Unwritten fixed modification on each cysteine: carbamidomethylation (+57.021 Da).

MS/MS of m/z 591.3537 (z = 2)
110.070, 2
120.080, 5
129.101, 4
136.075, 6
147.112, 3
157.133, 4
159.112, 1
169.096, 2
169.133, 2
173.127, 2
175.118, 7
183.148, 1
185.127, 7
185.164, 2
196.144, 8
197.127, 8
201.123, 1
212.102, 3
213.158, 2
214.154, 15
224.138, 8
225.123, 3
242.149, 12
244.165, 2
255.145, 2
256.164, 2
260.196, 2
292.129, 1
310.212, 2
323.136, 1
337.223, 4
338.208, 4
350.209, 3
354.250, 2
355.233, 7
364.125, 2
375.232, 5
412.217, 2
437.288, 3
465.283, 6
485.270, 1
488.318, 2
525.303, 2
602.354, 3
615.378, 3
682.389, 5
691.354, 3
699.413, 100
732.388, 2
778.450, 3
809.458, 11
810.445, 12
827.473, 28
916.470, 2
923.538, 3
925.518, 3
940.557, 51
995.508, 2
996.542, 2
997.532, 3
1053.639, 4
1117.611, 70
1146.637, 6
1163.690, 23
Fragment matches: 173.127 int IS-CO, 175.118 y1, 201.123 int IS, 212.102 int PN, 214.154 a2, 224.138 b2-H2O, 225.123 b2-NH3, 242.149 b2, 337.223 b3-H2O, 338.208 b3-NH3, 350.209 y6++, 355.233 b3, 375.232 y3, 412.217 int PNIS, 465.283 b4-H2O, 488.318 y4, 525.303 int PNISL, 602.354 y5, 682.389 y6-NH3, 699.413 y6, 809.458 y7-H2O, 810.445 y7-NH3, 827.473 y7, 923.538 y8-NH3, 940.557 y8, 1053.639 y9
Rank 1: QLLQPNISLR
Confidence in the match: secure, 99%
Not ruled out: nothing close
Modified residues: none | Theoretical neutral mass: 1180.6928 Da | Precursor mass error: +0.0 ppm | Explained intensity: 60% | From protein: cAMP-dependent protein kinase (g.8834, A0A1B6GL38) | Measured neutral mass: 1180.693 Da | Stretches of unproven order: S8-L9

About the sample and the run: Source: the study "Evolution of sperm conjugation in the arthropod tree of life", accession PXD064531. Conditions of this sample: organism: Cuerna striata; material: spermatostyles (pooled from several males); extract: SDS-PAGE gel slice, in-gel tryptic digest; fraction: gel slice 3. Proteolytic enzyme: trypsin. MS instrument: Orbitrap Fusion Lumos.